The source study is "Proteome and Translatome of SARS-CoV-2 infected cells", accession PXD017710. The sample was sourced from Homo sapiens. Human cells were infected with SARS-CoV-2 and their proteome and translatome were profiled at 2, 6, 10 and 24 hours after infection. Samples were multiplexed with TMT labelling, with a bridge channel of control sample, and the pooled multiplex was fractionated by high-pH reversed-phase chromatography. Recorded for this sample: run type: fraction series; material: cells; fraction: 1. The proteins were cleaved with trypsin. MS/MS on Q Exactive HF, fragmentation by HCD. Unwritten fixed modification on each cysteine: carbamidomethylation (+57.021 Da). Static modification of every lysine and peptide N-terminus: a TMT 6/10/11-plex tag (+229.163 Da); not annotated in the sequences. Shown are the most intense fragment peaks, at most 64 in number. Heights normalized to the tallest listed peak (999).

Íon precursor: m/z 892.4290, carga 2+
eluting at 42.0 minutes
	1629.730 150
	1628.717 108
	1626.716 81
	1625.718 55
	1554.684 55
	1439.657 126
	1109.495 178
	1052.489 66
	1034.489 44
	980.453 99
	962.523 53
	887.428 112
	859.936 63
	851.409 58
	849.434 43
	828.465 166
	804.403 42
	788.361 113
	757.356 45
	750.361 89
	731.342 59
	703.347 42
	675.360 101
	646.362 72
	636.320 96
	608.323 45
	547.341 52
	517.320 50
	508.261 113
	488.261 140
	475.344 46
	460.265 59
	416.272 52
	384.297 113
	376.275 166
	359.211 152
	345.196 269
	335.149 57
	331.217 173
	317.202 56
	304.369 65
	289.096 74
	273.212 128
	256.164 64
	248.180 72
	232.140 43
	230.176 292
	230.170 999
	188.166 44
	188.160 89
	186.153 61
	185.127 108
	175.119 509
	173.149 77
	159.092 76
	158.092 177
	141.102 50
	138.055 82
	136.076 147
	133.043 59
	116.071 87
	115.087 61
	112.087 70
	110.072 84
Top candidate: DYQNTEEVCQLR, 0.99
Source protein: Kinetochore-associated protein 1 (KNTC1, P50748)
Organism: Homo sapiens
Residues whose order the peaks leave open: V8-L11
Assigned peaks:
	1629.730 150 none
	1628.717 108 none
	1626.716 81 none
	1625.718 55 none
	1554.684 55 none
	1439.657 126 y11
	1109.495 178 b7
	1052.489 66 none
	1034.489 44 y8
	980.453 99 b6
	962.523 53 none
	887.428 112 none
	859.936 63 none
	851.409 58 b5
	849.434 43 none
	828.465 166 none
	804.403 42 y6
	788.361 113 none
	757.356 45 none
	750.361 89 b4
	731.342 59 none
	703.347 42 none
	675.360 101 y5
	646.362 72 none
	636.320 96 b3
	608.323 45 a3
	547.341 52 none
	517.320 50 none
	508.261 113 b2
	488.261 140 none
	475.344 46 none
	460.265 59 none
	416.272 52 none
	384.297 113 none
	376.275 166 none
	359.211 152 none
	345.196 269 b1
	335.149 57 none
	331.217 173 none
	317.202 56 a1
	304.369 65 none
	289.096 74 none
	273.212 128 none
	256.164 64 none
	248.180 72 none
	232.140 43 none
	230.176 292 none
	230.170 999 intact tag
	188.166 44 none
	188.160 89 none
	186.153 61 none
	185.127 108 none
	175.119 509 y1
	173.149 77 none
	159.092 76 none
	158.092 177 y1-NH3
	141.102 50 none
	138.055 82 none
	136.076 147 imm(Y)
	133.043 59 imm(C(cam))
	116.071 87 none
	115.087 61 none
	112.087 70 imm(R-NH3)
	110.072 84 none
Probably co-isolated: EENEGVYNGSWGGR, 2+, precursor 891.92. Ions: 232.140: y2; 731.342: b4; 788.361: b5; 887.428: b6; 1052.489: y10